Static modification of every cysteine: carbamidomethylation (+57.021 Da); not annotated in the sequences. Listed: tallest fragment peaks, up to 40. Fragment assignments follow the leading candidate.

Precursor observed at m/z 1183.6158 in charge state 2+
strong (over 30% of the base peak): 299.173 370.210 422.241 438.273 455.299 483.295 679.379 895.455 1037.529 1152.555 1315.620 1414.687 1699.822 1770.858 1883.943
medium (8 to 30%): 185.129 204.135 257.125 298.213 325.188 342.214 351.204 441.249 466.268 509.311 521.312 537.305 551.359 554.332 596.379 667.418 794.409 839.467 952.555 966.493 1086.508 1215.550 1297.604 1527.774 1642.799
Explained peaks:
204.135 → y2
351.204 → y3
422.241 → y4
521.312 → y5
679.379 → y7
794.409 → y8
895.455 → y9
966.493 → y10
1037.529 → y11
1152.555 → y12
1315.620 → y13
1414.687 → y14
1527.774 → y15
1642.799 → y16
1699.822 → y17
1770.858 → y18
1883.943 → y19
299.173 → b3
370.210 → b4
483.295 → b5
596.379 → b6
667.418 → b7
839.467 → b9
952.555 → b10
1297.604 → y13-18
466.268 → b5-17
342.214 → a4
455.299 → a5
185.129 → int AI
257.125 → int GQA
298.213 → int AII
Shortlist:
1) LGQAIIAGDLVYDAATDGTVAFGK | 0.99
Monoisotopic mass: 2365.2165 Da; Precursor mass error: +0.2 ppm; Explained intensity: 87%; Bond coverage: 19 of 23; Taxon: Streptomyces rimosus; Precursor neutral mass: 2365.217 Da; Stretches of unproven order: L1-Q3, G18-T19, G23-K24

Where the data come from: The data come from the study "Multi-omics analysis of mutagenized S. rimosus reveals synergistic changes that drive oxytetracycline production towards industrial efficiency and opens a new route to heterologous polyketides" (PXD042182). Sample source (organism): Streptomyces rimosus subsp. rimosus. Sample details: material: cells. Digestion was done with trypsin. Mass spectrometer used: Q Exactive HF. Processing: isotope clusters collapsed and converted to charge 1; other peaks left as measured.